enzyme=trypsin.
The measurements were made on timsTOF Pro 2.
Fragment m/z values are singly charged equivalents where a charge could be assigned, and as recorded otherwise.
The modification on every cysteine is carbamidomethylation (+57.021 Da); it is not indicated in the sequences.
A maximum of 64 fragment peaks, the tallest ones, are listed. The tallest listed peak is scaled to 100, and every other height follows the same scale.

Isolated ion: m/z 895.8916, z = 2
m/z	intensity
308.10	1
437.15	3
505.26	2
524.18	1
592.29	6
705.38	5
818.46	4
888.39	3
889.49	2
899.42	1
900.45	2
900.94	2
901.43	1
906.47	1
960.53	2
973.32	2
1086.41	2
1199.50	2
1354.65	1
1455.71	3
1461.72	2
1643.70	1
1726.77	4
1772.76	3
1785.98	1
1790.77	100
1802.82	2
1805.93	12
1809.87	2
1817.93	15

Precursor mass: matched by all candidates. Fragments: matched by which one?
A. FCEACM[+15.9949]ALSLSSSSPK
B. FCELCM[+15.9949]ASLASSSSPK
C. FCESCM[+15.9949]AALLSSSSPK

C: FCESCM[+15.9949]AALLSSSSPK.

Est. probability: 0.99
Matched peaks: y5 at 505.26, y6 at 592.29, y7 at 705.38, y8 at 818.46, y9 at 889.49, y10 at 960.53, y13 at 1354.65, y15 at 1643.70, b2 at 308.10, b3 at 437.15, b4 at 524.18, b8 at 973.32, b9 at 1086.41, b10 at 1199.50, p at 1790.77